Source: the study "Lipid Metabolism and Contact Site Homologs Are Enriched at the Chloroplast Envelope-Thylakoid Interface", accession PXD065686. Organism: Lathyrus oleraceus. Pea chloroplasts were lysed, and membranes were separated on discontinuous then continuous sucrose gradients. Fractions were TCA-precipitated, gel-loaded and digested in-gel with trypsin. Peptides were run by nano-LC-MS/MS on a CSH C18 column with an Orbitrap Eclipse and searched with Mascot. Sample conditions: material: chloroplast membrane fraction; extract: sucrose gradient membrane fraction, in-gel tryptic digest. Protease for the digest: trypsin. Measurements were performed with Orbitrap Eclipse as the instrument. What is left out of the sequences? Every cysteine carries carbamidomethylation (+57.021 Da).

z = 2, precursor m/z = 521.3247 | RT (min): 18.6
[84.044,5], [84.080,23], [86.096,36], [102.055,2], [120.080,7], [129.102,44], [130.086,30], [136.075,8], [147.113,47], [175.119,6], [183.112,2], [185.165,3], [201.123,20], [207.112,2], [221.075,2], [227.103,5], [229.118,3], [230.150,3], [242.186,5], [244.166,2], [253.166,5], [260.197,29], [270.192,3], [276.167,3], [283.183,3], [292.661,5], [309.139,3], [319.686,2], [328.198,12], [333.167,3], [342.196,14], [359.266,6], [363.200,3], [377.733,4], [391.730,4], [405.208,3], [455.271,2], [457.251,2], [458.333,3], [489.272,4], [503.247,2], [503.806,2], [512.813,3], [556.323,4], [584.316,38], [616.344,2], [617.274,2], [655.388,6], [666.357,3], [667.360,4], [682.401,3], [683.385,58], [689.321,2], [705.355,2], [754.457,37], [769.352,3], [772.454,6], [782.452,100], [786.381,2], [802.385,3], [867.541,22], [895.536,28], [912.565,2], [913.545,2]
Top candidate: LRGQEVVIK, 0.99
Theoretical neutral mass: 1040.6342 Da
Mass error: +0.6 ppm
Explained intensity: 84%
Cleavages seen: 6 of 8
Taxon: Pisum sativum
Observed mass: 1040.635 Da
Order not shown by the fragments: L1-R2, G3-Q4
Assignments:
[84.044,5] <imm E-H2O>, [84.080,23] <imm K-NH3>, [86.096,36] <imm L/I>, [102.055,2] <imm E>, [120.080,7] <none>, [129.102,44] <y1-H2O>, [130.086,30] <y1-NH3>, [136.075,8] <none>, [147.113,47] <y1>, [175.119,6] <none>, [183.112,2] <none>, [185.165,3] <none>, [201.123,20] <EV-CO internal>, [207.112,2] <none>, [221.075,2] <none>, [227.103,5] <none>, [229.118,3] <EV internal>, [230.150,3] <none>, [242.186,5] <y2-H2O>, [244.166,2] <none>, [253.166,5] <b2-NH3>, [260.197,29] <y2>, [270.192,3] <b2>, [276.167,3] <none>, [283.183,3] <none>, [292.661,5] <b5^2>, [309.139,3] <none>, [319.686,2] <none>, [328.198,12] <none>, [333.167,3] <none>, [342.196,14] <b6^2>, [359.266,6] <y3>, [363.200,3] <none>, [377.733,4] <none>, [391.730,4] <b7^2>, [405.208,3] <none>, [455.271,2] <b4>, [457.251,2] <none>, [458.333,3] <y4>, [489.272,4] <none>, [503.247,2] <none>, [503.806,2] <none>, [512.813,3] <precursor-NH3^2>, [556.323,4] <a5>, [584.316,38] <b5>, [616.344,2] <none>, [617.274,2] <none>, [655.388,6] <a6>, [666.357,3] <b6-NH3>, [667.360,4] <none>, [682.401,3] <none>, [683.385,58] <b6>, [689.321,2] <none>, [705.355,2] <none>, [754.457,37] <a7>, [769.352,3] <none>, [772.454,6] <y7>, [782.452,100] <b7>, [786.381,2] <none>, [802.385,3] <none>, [867.541,22] <a8>, [895.536,28] <b8>, [912.565,2] <none>, [913.545,2] <none>